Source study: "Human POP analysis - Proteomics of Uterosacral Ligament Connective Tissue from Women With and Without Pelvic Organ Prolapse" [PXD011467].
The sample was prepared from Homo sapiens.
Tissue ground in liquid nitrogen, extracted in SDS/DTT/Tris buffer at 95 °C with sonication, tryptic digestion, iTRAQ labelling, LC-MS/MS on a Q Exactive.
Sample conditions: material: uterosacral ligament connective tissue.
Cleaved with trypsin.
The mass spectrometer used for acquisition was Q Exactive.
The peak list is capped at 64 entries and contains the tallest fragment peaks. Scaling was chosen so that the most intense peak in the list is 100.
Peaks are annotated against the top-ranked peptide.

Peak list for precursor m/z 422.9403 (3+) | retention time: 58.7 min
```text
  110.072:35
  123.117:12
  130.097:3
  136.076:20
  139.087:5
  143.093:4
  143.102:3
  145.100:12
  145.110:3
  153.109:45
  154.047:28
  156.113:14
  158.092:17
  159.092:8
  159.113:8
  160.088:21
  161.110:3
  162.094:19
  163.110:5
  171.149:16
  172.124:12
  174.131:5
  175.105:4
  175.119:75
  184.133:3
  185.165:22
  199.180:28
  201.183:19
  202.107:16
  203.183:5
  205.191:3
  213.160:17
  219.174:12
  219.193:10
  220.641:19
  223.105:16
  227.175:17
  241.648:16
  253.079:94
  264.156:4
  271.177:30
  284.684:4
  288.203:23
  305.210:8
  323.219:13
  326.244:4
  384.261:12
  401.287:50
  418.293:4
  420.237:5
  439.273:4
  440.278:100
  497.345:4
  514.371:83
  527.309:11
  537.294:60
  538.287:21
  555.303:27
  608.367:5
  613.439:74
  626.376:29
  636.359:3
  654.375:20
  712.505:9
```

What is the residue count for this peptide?
The peptide is 8 residues long.

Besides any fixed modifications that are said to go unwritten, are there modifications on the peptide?
Yes, it carries an iTRAQ 8-plex tag on the N-terminus.

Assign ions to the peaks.
175.12 y1+, 288.20 y2+, 401.29 y3+, 514.37 y4+, 613.44 y5+, 712.51 y6+, 555.30 b2+, 654.38 b3+, 158.09 y1-NH3+, 271.18 y2-NH3+, 384.26 y3-NH3+, 497.35 y4-NH3+, 537.29 b2-H2O+, 636.36 b3-H2O+, 440.28 a1+, 527.31 a2+, 626.38 a3+, 185.17 internal VL-CO, 199.18 internal LL-CO, 213.16 internal VL, 227.18 internal LL, 326.24 internal VLL, 136.08 imm. Y, 305.21 intact tag

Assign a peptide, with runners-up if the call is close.
(itraq8)-YSVVLLLR, 99%

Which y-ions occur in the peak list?
y1, y2, y3, y4, y5 and y6.

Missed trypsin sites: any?
None were missed.

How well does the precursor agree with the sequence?
Theory gives m/z 422.9411; the error is then -1.8 ppm.